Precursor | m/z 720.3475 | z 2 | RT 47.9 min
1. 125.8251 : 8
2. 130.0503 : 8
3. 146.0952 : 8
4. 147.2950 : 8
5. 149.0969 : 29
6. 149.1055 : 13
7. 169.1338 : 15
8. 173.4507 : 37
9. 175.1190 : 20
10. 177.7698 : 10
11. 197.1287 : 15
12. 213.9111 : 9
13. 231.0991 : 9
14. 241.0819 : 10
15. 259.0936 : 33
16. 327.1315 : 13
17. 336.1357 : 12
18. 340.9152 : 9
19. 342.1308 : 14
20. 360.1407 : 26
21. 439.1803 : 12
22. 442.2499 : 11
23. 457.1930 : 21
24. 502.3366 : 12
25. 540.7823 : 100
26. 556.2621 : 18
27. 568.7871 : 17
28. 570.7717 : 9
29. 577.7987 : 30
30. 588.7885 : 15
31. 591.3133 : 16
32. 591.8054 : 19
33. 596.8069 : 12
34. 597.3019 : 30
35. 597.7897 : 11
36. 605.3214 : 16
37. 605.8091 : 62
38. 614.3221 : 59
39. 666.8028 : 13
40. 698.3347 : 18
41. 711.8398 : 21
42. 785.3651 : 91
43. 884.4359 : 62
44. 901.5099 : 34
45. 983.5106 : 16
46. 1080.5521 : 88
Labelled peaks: 175.12 = y1; 698.33 = y6; 785.37 = y7; 884.44 = y8; 983.51 = y9; 1080.55 = y10; 540.78 = y10^2+; 591.31 = y11^2+; 130.05 = b1; 259.09 = b2; 360.14 = b3; 457.19 = b4; 556.26 = b5; 241.08 = b2-18; 342.13 = b3-18; 439.18 = b4-18; 231.10 = a2; 711.84 = precursor-17^2+; 169.13 = internal PV-28; 197.13 = internal PV
First choice: [+27.9949]-TETPVVSNNSAHR
Probability: 85%
Chemical formula: C58H94N20O23; Observed mass: 1438.680 Da; Order taken from the database: N8-H12

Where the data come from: Enzyme used for proteolysis: trypsin. Recorded on Orbitrap Fusion.